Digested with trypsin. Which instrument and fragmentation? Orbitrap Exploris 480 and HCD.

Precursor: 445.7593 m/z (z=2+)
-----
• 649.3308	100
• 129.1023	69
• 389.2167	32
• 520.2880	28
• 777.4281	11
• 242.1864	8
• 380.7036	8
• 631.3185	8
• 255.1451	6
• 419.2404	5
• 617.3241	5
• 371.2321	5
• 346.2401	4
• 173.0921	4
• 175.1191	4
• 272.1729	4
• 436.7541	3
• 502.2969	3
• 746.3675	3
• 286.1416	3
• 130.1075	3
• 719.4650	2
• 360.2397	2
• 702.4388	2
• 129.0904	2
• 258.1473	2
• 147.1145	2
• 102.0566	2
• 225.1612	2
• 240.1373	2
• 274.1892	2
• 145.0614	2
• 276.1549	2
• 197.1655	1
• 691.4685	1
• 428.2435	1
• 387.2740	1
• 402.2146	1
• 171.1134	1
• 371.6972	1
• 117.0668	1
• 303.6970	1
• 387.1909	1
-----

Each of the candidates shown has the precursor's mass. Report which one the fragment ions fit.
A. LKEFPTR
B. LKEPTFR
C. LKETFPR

Option C, LKETFPR. Ion matches (b and y): 7 for A, 7 for B and 9 for C.

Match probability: 0.99
Assigned peaks: 175.1191 [y1], 272.1729 [y2], 419.2404 [y3], 520.2880 [y4], 649.3308 [y5], 777.4281 [y6], 389.2167 [y6 2+], 242.1864 [b2], 371.2321 [b3], 255.1451 [y2-NH3], 402.2146 [y3-NH3], 631.3185 [y5-H2O], 380.7036 [y6-NH3 2+], 225.1612 [b2-NH3], 436.7541 [prec-H2O 2+], 258.1473 [int. KE], 102.0566 [immonium E]